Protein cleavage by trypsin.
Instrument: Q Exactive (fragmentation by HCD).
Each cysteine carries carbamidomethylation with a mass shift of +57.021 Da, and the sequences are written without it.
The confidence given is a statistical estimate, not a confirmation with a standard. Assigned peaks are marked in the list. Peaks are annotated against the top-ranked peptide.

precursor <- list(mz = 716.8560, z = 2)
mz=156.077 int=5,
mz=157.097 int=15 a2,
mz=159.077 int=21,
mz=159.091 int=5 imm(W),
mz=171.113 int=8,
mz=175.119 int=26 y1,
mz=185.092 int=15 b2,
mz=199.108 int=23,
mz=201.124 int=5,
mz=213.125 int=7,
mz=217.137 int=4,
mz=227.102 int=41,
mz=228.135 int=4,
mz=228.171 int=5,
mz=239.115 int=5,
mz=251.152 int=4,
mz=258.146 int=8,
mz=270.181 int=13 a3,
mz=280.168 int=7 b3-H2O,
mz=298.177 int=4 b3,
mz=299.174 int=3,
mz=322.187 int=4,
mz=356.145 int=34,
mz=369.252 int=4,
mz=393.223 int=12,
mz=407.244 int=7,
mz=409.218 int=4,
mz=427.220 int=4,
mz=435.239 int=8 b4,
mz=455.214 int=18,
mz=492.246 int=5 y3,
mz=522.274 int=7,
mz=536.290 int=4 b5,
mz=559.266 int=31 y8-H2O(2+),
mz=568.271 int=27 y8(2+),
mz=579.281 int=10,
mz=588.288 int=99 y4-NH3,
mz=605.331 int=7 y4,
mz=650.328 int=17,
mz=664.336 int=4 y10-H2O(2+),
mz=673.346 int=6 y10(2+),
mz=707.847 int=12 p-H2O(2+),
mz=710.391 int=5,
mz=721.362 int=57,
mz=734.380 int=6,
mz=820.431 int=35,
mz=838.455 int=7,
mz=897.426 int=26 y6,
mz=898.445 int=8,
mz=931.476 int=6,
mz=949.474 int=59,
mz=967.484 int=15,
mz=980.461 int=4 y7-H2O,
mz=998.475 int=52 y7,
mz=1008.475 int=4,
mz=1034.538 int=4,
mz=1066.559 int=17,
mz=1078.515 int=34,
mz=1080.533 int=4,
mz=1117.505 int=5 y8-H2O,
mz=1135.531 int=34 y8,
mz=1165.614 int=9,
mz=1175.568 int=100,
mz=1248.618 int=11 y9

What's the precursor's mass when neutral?
1431.697 Da, where the mass equals 2 times (m/z − 1.00728).

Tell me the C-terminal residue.
The residue is arginine (R).

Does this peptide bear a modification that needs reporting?
Nope.

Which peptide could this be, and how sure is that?
1) SPIHTYELWMR | 99%

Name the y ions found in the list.
y1, y3, y4, y6, y7, y8, y9 and y10.

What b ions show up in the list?
b2, b3, b4 and b5.